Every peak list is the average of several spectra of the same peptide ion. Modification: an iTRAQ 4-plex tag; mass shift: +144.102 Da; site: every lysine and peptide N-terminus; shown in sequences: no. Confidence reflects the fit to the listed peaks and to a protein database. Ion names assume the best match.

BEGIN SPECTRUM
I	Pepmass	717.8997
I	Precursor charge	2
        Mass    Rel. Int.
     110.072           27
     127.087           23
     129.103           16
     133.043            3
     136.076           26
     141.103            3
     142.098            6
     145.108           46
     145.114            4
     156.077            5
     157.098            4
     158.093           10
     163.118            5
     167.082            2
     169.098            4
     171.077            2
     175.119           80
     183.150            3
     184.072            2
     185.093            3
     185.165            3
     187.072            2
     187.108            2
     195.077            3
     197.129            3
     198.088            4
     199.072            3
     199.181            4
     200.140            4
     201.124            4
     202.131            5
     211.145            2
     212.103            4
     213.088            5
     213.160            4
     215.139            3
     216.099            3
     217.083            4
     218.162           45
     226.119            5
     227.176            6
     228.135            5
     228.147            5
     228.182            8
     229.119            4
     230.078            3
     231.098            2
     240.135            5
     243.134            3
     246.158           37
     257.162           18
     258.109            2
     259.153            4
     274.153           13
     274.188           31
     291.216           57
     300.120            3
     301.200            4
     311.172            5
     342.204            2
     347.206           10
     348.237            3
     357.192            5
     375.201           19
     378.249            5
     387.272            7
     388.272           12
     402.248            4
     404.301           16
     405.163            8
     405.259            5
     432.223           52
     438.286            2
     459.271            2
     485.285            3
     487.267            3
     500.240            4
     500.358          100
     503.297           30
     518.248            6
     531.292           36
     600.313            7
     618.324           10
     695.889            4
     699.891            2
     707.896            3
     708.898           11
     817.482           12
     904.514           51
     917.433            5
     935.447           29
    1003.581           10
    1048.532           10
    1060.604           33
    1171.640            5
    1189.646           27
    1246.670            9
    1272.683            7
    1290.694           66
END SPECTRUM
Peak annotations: 129.10 (int GV-CO) | 145.11 (cleaved tag) | 157.10 (int GV) | 158.09 (y1-NH3) | 169.10 (int VS-H2O) | 175.12 (y1) | 185.17 (int IV-CO) | 187.07 (int EG) | 187.11 (int VS) | 199.07 (int TD-H2O) | 199.18 (int LI-CO) | 201.12 (int DL-CO) | 213.16 (int IV) | 217.08 (int TD) | 218.16 (a1) | 227.18 (int LI) | 229.12 (int DL) | 246.16 (b1) | 257.16 (y2-NH3) | 274.19 (y2) | 342.20 (int DLI) | 347.21 (a2) | 357.19 (b2-H2O) | 375.20 (b2) | 387.27 (y3) | 405.16 (int STTD) | 432.22 (b3) | 500.36 (y4) | 503.30 (a4) | 531.29 (b4) | 600.31 (b5-H2O) | 618.32 (b5) | 708.90 (precursor-H2O++) | 817.48 (y7) | 904.51 (y8) | 917.43 (b8-H2O) | 935.45 (b8) | 1003.58 (y9) | 1048.53 (b9) | 1060.60 (y10) | 1171.64 (y11-H2O) | 1189.65 (y11)
Proposed sequence: TEGVSTTDLIVR, 0.99
Chemical formula: C58[13C]3H107N16[15N]O22; Theoretical neutral mass: 1433.7848 Da; Matched intensity: 65%; Backbone bonds with an ion: 9 of 11; Stretches of unproven order: T6-D8

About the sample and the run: The biological material was derived from Plasmodium falciparum. Fragmentation was carried out by HCD.